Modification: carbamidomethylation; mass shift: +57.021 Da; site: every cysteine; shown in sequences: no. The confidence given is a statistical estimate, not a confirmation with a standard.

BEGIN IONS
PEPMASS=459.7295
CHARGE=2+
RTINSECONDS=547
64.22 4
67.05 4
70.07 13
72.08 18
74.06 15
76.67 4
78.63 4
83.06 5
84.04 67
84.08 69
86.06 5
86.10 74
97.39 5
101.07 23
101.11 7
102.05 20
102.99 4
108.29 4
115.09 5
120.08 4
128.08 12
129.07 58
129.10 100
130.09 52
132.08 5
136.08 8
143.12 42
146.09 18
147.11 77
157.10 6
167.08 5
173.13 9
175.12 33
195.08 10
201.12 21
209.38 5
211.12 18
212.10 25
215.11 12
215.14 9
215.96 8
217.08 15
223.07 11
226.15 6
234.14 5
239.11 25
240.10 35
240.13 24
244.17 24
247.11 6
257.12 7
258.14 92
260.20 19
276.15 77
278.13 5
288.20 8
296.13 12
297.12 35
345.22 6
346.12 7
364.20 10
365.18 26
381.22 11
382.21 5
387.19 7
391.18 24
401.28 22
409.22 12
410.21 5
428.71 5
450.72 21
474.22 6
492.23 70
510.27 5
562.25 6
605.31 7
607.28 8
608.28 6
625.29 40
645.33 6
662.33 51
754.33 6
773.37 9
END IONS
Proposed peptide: QQGITDEK, firm
Chemical formula: C37H63N11O16; Calculated mass: 917.4454 Da; Bond coverage: 6 of 7; From protein: Sperm-associated antigen 1 (SPAG1, Q07617); Organism: Homo sapiens; Observed mass: 917.444 Da; Residues the ladder does not order: none
Fragment ions:
147.11 y1 +K
276.15 y2 +E
391.18 y3 +D
492.23 y4 +T
605.31 y5 +I
662.33 y6 +G
257.12 b2 +QQ
129.10 y1-H2O
130.09 y1-NH3
258.14 y2-H2O
474.22 y4-H2O
773.37 y7-NH3
387.19 y7-NH3^2
239.11 b2-H2O
240.10 b2-NH3
296.13 b3-H2O
297.12 b3-NH3
409.22 b4-H2O
510.27 b5-H2O
625.29 b6-H2O
754.33 b7-H2O
101.07 a1
450.72 p-H2O^2
215.14 IT internal
217.08 TD internal
346.12 TDE internal
74.06 T immonium
84.04 E-H2O immonium
84.08 K-NH3 immonium
86.10 L/I immonium
101.11 K immonium
102.05 E immonium

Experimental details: The analysed material came from Homo sapiens. Digestion: trypsin. The spectra come from Q Exactive HF, and fragmentation was by HCD.